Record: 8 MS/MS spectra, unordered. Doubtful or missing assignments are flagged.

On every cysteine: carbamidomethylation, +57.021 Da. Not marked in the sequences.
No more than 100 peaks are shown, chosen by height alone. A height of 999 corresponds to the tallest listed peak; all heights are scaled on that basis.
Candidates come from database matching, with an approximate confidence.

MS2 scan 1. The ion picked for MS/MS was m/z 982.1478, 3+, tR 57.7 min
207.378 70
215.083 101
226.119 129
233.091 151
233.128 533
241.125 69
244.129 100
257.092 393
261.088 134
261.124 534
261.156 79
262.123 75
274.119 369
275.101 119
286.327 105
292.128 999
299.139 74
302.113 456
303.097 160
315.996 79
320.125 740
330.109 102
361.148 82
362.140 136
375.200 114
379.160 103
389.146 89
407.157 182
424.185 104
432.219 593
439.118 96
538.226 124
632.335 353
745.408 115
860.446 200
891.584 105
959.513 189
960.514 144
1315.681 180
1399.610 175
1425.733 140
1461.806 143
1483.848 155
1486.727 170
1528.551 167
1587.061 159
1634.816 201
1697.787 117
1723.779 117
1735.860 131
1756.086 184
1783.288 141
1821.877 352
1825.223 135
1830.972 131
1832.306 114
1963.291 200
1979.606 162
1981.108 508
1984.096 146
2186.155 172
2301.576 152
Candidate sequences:
1. (ac)-NYSPYYNTIDDLKDQIVDLTVGNNK [90%]
Mods: acetylation on the N-terminus | Calculated monoisotopic mass: 2943.4138 Da | Explained intensity: 39% | From protein: Keratin, type I cytoskeletal 9 (KRT9, P35527)
Peaks accounted for: [(244.129, "y2-NH3"), (261.156, "y2"), (292.128, "a2"), (302.113, "b2-H2O"), (303.097, "b2-NH3"), (320.125, "b2"), (375.200, "y3"), (379.160, "a3"), (389.146, "b3-H2O"), (407.157, "b3"), (424.185, "internal PYY"), (432.219, "y4"), (538.226, "internal PYYN"), (632.335, "y6"), (860.446, "y8"), (959.513, "y9"), (960.514, "y9 isotope"), (1315.681, "y12")]

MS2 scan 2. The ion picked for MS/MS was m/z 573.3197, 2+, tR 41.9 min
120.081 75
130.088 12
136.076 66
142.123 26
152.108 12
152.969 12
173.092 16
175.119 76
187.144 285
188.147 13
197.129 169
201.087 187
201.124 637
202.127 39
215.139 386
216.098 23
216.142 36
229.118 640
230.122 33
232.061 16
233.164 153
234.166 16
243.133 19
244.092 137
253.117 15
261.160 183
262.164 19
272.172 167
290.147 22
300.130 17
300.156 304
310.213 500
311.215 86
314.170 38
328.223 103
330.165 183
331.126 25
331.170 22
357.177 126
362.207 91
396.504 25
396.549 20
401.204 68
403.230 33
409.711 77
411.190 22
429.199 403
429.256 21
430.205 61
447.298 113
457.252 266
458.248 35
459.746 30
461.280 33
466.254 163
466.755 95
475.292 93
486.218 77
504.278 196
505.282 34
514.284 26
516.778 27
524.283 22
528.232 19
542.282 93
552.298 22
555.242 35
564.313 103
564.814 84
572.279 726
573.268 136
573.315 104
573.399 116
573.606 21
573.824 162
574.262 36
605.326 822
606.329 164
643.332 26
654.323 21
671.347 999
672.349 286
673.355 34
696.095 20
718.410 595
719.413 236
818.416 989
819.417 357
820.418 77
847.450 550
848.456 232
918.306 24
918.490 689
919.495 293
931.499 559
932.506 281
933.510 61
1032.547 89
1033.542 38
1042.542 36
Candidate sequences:
1. LTLFVN(deam)GQPR [98%]
Mods: deamidation on N6 | Calculated monoisotopic mass: 1144.6241 Da | Explained intensity: 46% | From protein: Protein TFG (TFG, Q92734)
Peaks accounted for: [(120.081, "F immonium"), (175.119, "y1"), (187.144, "a2"), (188.147, "a2 isotope"), (197.129, "b2-H2O"), (215.139, "b2"), (216.142, "b2 isotope"), (233.164, "internal LF-CO"), (234.166, "internal LF-CO isotope"), (261.160, "internal LF"), (262.164, "internal LF isotope"), (272.172, "y2"), (310.213, "b3-H2O"), (311.215, "b3-H2O isotope"), (328.223, "b3"), (362.207, "internal TLF"), (409.711, "y7++"), (447.298, "a4"), (457.252, "y4"), (461.280, "internal TLFV"), (466.254, "y8++"), (466.755, "y8++ isotope"), (475.292, "b4"), (516.778, "y9++"), (564.313, "p-H2O++"), (564.814, "p-H2O++ isotope"), (573.315, "p++"), (654.323, "y6-NH3"), (671.347, "y6"), (672.349, "y6 isotope"), (673.355, "y6 2nd isotope"), (818.416, "y7"), (819.417, "y7 isotope"), (820.418, "y7 2nd isotope"), (931.499, "y8"), (932.506, "y8 isotope"), (933.510, "y8 2nd isotope"), (1032.547, "y9"), (1033.542, "y9 isotope")]

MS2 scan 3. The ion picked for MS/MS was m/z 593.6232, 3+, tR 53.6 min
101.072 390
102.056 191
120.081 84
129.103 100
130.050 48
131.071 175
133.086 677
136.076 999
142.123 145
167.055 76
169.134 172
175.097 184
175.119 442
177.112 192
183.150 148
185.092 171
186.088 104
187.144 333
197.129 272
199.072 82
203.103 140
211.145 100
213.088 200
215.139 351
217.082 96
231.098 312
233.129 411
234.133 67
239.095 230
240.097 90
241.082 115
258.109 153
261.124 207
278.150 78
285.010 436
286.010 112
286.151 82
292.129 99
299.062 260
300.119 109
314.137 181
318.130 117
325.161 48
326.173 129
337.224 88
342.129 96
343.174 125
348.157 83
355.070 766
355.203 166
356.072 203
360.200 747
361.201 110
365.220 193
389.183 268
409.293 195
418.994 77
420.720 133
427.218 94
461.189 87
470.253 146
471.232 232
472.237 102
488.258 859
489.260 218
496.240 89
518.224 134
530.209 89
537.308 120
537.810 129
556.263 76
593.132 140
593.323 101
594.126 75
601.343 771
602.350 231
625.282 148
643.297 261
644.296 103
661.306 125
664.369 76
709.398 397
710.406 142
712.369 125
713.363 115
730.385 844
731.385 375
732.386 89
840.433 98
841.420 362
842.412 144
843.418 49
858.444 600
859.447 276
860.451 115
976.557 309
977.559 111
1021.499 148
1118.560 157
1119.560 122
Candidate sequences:
1. ITETESPYQELQGQR [99%]
Mods: none | Calculated monoisotopic mass: 1777.8483 Da | Explained intensity: 65% | From protein: TYRO protein tyrosine kinase-binding protein (TYROBP, O43914)
Peaks accounted for: [(101.072, "Q immonium"), (102.056, "E immonium"), (136.076, "Y immonium"), (175.119, "y1"), (185.092, "internal SP"), (186.088, "internal QG"), (187.144, "a2"), (197.129, "b2-H2O"), (199.072, "internal ES-H2O"), (203.103, "internal TE-CO"), (213.088, "internal TE-H2O"), (215.139, "b2"), (217.082, "internal ES"), (231.098, "internal TE"), (233.129, "internal PY-CO"), (234.133, "internal PY-CO isotope"), (240.097, "internal QE-H2O"), (258.109, "internal QE"), (261.124, "internal PY"), (286.151, "y2-NH3"), (292.129, "internal YQ"), (300.119, "internal TES-H2O"), (314.137, "internal ESP"), (318.130, "internal TES"), (326.173, "b3-H2O"), (343.174, "y3-NH3"), (348.157, "internal SPY"), (360.200, "y3"), (361.201, "y3 isotope"), (389.183, "internal PYQ"), (420.720, "y7-H2O++"), (427.218, "b4-H2O"), (461.189, "internal TETE"), (471.232, "y4-NH3"), (472.237, "y4-NH3 isotope"), (488.258, "y4"), (489.260, "y4 isotope"), (518.224, "internal PYQE"), (556.263, "b5-H2O"), (601.343, "y5"), (602.350, "y5 isotope"), (643.297, "b6-H2O"), (644.296, "b6-H2O isotope"), (661.306, "b6"), (712.369, "y6-H2O"), (713.363, "y6-NH3"), (730.385, "y6"), (731.385, "y6 isotope"), (732.386, "y6 2nd isotope"), (840.433, "y7-H2O"), (841.420, "y7-NH3"), (858.444, "y7"), (859.447, "y7 isotope"), (860.451, "y7 2nd isotope"), (1021.499, "y8"), (1118.560, "y9"), (1119.560, "y9 isotope")]

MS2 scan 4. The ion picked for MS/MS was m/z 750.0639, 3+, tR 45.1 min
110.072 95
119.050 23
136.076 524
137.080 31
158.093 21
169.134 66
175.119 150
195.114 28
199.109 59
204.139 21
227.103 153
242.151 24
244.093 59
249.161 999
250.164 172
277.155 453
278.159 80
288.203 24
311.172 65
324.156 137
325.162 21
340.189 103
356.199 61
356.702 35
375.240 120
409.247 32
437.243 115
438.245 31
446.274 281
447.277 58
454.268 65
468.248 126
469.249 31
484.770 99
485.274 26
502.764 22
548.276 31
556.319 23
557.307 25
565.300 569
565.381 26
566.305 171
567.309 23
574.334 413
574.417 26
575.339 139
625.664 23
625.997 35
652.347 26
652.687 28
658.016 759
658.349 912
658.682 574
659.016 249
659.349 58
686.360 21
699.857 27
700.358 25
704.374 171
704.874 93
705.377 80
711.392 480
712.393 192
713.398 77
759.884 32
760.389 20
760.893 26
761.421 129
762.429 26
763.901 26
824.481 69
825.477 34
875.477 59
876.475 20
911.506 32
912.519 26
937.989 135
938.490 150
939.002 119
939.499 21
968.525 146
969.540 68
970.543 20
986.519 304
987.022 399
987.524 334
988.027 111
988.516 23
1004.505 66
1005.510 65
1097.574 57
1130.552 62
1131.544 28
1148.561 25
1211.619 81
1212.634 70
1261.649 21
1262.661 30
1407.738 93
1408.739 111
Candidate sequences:
1. YLPPELQPVNEGSLHQASLR [99%]
Mods: none | Calculated monoisotopic mass: 2247.1648 Da | Explained intensity: 89% | From protein: Pleckstrin homology domain-containing family G member 7 (PLEKHG7, Q6ZR37)
Peaks accounted for: [(110.072, "H immonium"), (136.076, "Y immonium"), (137.080, "Y immonium isotope"), (158.093, "y1-NH3"), (175.119, "y1"), (195.114, "internal PP"), (199.109, "internal PE-CO"), (227.103, "internal PE"), (242.151, "internal LQ"), (244.093, "internal NE"), (249.161, "a2"), (250.164, "a2 isotope"), (277.155, "b2"), (278.159, "b2 isotope"), (288.203, "y2"), (311.172, "internal PVN"), (324.156, "internal PPE"), (325.162, "internal PPE isotope"), (340.189, "internal PEL"), (356.199, "y6++"), (356.702, "y6++ isotope"), (375.240, "y3"), (437.243, "internal LPPE"), (438.245, "internal LPPE isotope"), (446.274, "y4"), (447.277, "y4 isotope"), (468.248, "internal PELQ"), (469.249, "internal PELQ isotope"), (484.770, "y9++"), (485.274, "y9++ isotope"), (556.319, "y5-H2O"), (557.307, "y5-NH3"), (565.300, "internal PPELQ"), (566.305, "internal PPELQ isotope"), (567.309, "internal PPELQ 2nd isotope"), (574.334, "y5"), (575.339, "y5 isotope"), (625.664, "y17+++"), (625.997, "y17+++ isotope"), (658.016, "y18+++"), (658.349, "y18+++ isotope"), (658.682, "y18+++ 2nd isotope"), (659.016, "y18+++ 3rd isotope"), (704.374, "y13++"), (704.874, "y13++ isotope"), (705.377, "y13++ 2nd isotope"), (711.392, "y6"), (712.393, "y6 isotope"), (713.398, "y6 2nd isotope"), (759.884, "y14-NH3++"), (760.389, "y14-NH3++ isotope"), (760.893, "y14-NH3++ 2nd isotope"), (824.481, "y7"), (825.477, "y7 isotope"), (911.506, "y8"), (937.989, "y17++"), (938.490, "y17++ isotope"), (968.525, "y9"), (986.519, "y18++"), (987.022, "y18++ isotope"), (987.524, "y18++ 2nd isotope"), (988.027, "y18++ 3rd isotope"), (1097.574, "y10"), (1211.619, "y11"), (1262.661, "b11-H2O"), (1407.738, "y13"), (1408.739, "y13 isotope")]

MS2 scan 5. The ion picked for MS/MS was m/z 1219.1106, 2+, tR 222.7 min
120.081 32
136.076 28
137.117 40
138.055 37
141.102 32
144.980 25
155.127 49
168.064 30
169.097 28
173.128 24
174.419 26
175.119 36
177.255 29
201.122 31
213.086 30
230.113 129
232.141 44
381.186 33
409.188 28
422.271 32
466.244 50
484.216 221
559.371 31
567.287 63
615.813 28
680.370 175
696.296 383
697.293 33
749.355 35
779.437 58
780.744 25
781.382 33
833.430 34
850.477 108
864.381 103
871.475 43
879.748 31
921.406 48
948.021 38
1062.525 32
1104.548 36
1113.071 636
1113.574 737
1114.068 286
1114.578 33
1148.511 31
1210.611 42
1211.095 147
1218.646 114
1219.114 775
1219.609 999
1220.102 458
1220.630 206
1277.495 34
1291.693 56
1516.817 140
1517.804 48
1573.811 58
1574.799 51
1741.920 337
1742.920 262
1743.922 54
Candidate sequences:
1. PDPGSGGQPAGPGAAGEALAVLTSFGR [90%]
Mods: none | Calculated monoisotopic mass: 2436.2034 Da | Explained intensity: 81% | From protein: Extended synaptotagmin-1 (ESYT1, Q9BSJ8)
Peaks accounted for: [(120.081, "F immonium"), (141.102, "internal PA-CO"), (169.097, "internal PA"), (175.119, "y1"), (213.086, "b2"), (232.141, "y2"), (466.244, "y4"), (484.216, "internal PGSGGQ"), (567.287, "y5"), (680.370, "y6"), (696.296, "b8"), (697.293, "b8 isotope"), (779.437, "y7"), (850.477, "y8"), (864.381, "b10"), (871.475, "y19++"), (921.406, "b11"), (1104.548, "y25-NH3++"), (1113.071, "y25++"), (1113.574, "y25++ isotope"), (1114.068, "y25++ 2nd isotope"), (1114.578, "y25++ 3rd isotope"), (1210.611, "p-NH3++"), (1219.114, "p++"), (1219.609, "p++ isotope"), (1220.102, "p++ 2nd isotope"), (1291.693, "y13"), (1516.817, "y16"), (1573.811, "y17"), (1741.920, "y19"), (1742.920, "y19 isotope"), (1743.922, "y19 2nd isotope")]

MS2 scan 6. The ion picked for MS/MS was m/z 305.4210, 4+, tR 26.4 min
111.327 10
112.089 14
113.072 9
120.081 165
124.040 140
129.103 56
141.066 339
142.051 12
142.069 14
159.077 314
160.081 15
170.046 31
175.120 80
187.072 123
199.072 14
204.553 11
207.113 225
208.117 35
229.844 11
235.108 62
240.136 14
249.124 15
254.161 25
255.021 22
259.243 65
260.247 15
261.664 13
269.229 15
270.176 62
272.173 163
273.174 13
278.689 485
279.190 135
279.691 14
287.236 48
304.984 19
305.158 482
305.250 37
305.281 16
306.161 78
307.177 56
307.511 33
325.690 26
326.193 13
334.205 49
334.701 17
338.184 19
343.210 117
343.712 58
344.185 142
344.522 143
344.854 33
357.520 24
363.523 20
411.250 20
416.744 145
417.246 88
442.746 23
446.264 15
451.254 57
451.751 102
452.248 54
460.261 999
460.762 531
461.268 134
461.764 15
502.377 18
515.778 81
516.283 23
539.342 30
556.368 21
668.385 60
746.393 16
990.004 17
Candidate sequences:
1. LGESFEKRPR [99%]
Mods: none | Calculated monoisotopic mass: 1217.6517 Da | Explained intensity: 69% | From protein: ELL-associated factor 1 (EAF1, Q96JC9)
Peaks accounted for: [(112.089, "R-NH3 immonium"), (120.081, "F immonium"), (159.077, "internal GE-CO"), (160.081, "internal GE-CO isotope"), (175.120, "y1"), (187.072, "internal GE"), (207.113, "internal SF-CO"), (208.117, "internal SF-CO isotope"), (235.108, "internal SF"), (254.161, "y2-H2O"), (270.176, "y4-NH3++"), (272.173, "y2"), (273.174, "y2 isotope"), (278.689, "y4++"), (279.190, "y4++ isotope"), (279.691, "y4++ 2nd isotope"), (307.177, "y7+++"), (307.511, "y7+++ isotope"), (334.205, "y5-H2O++"), (343.210, "y5++"), (343.712, "y5++ isotope"), (411.250, "y3-NH3"), (416.744, "y6++"), (417.246, "y6++ isotope"), (451.254, "y7-H2O++"), (451.751, "y7-NH3++"), (452.248, "y7-NH3++ isotope"), (460.261, "y7++"), (460.762, "y7++ isotope"), (461.268, "y7++ 2nd isotope"), (515.778, "y8-H2O++"), (516.283, "y8-H2O++ isotope"), (539.342, "y4-NH3"), (556.368, "y4"), (668.385, "y5-NH3")]

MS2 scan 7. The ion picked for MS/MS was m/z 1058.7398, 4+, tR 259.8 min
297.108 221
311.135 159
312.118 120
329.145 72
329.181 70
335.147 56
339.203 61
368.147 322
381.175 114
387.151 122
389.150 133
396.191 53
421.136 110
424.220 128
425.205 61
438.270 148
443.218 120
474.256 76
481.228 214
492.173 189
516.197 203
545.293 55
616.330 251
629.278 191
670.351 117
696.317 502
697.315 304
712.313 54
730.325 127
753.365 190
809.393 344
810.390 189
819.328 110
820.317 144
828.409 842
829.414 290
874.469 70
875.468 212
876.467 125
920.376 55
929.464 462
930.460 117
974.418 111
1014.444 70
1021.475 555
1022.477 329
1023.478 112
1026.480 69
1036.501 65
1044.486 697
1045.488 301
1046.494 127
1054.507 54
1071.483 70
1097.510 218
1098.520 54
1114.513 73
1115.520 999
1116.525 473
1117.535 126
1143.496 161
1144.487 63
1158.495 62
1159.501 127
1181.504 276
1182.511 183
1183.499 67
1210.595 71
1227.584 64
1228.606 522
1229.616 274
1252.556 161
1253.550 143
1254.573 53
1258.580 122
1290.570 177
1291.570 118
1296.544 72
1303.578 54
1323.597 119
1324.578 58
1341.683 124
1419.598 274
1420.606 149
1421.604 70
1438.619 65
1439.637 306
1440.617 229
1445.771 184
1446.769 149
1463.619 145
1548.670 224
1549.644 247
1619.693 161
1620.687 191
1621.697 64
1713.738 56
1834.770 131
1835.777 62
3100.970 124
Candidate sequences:
1. CDVTQ(deam)SQPLGAVPLPPADCVLSTLCLDAACPDLPTYCR [55%]
2. CDVTQSQ(deam)PLGAVPLPPADCVLSTLCLDAACPDLPTYCR [35%]
From protein: Nicotinamide N-methyltransferase (NNMT, P40261)
Peaks accounted for for the leading candidate: [(335.147, "y2"), (396.191, "y6-H2O++"), (696.317, "y5"), (697.315, "y5 isotope"), (809.393, "y6"), (810.390, "y6 isotope"), (820.317, "b7"), (1021.475, "y8"), (1022.477, "y8 isotope"), (1023.478, "y8 2nd isotope"), (1158.495, "b11"), (1181.504, "y9"), (1182.511, "y9 isotope"), (1252.556, "y10"), (1253.550, "y10 isotope"), (1323.597, "y11"), (1438.619, "y12"), (1439.637, "y25++")]

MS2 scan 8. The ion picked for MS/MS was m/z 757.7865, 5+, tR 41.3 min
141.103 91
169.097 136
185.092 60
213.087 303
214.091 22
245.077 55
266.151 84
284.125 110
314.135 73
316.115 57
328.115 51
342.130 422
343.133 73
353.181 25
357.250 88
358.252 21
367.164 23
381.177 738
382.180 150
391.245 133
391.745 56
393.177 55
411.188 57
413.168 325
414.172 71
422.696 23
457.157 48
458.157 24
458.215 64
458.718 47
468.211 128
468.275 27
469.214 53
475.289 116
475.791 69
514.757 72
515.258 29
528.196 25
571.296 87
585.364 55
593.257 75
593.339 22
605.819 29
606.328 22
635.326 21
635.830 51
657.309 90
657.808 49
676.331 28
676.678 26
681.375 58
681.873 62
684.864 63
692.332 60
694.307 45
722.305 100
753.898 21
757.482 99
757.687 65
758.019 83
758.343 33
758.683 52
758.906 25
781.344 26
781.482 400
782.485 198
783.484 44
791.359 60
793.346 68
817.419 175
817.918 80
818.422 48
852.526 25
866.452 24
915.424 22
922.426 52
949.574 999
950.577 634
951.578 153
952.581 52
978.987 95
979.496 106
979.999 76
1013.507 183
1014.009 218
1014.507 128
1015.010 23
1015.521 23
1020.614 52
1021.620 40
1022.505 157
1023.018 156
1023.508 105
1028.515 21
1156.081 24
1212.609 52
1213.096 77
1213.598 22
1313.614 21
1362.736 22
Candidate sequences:
1. NAHGHAQAGALLQVHQPPESPPADPDEAPAPVVEPLK [99%]
Mods: none | Calculated monoisotopic mass: 3783.8969 Da | Explained intensity: 81% | From protein: Obscurin-like protein 1 (OBSL1, O75147)
Peaks accounted for: [(141.103, "internal PA-CO"), (169.097, "internal PA"), (185.092, "internal SP"), (213.087, "internal DP"), (214.091, "internal DP isotope"), (245.077, "internal DE"), (266.151, "internal PPA"), (284.125, "internal PAD"), (314.135, "internal PES"), (316.115, "internal DEA"), (328.115, "internal DPD"), (342.130, "internal PDE"), (343.133, "internal PDE isotope"), (353.181, "internal SPPA"), (357.250, "y3"), (358.252, "y3 isotope"), (381.177, "internal PPAD"), (382.180, "internal PPAD isotope"), (391.245, "y7++"), (391.745, "y7++ isotope"), (411.188, "internal PPES"), (413.168, "internal PDEA"), (414.172, "internal PDEA isotope"), (422.696, "b9++"), (457.157, "internal DPDE"), (458.157, "internal DPDE isotope"), (458.215, "b10++"), (458.718, "b10++ isotope"), (475.289, "y9++"), (475.791, "y9++ isotope"), (514.757, "b11++"), (515.258, "b11++ isotope"), (571.296, "b12++"), (585.364, "y5"), (593.257, "internal PPADPD"), (635.326, "b13++"), (681.375, "y13++"), (681.873, "y13++ isotope"), (684.864, "b14++"), (781.482, "y7"), (782.485, "y7 isotope"), (783.484, "y7 2nd isotope"), (817.419, "b16++"), (817.918, "b16++ isotope"), (818.422, "b16++ 2nd isotope"), (852.526, "y8"), (915.424, "b10"), (949.574, "y9"), (950.577, "y9 isotope"), (951.578, "y9 2nd isotope"), (952.581, "y9 3rd isotope"), (978.987, "b19++"), (979.496, "b19++ isotope"), (979.999, "b19++ 2nd isotope"), (1013.507, "b20-H2O++"), (1014.009, "b20-H2O++ isotope"), (1014.507, "b20-H2O++ 2nd isotope"), (1015.010, "b20-H2O++ 3rd isotope"), (1020.614, "y10"), (1021.620, "y10 isotope"), (1022.505, "b20++"), (1028.515, "b11"), (1212.609, "b24++")]

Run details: Organism: Homo sapiens. Digestion enzyme: trypsin. Method used for fragmentation: HCD.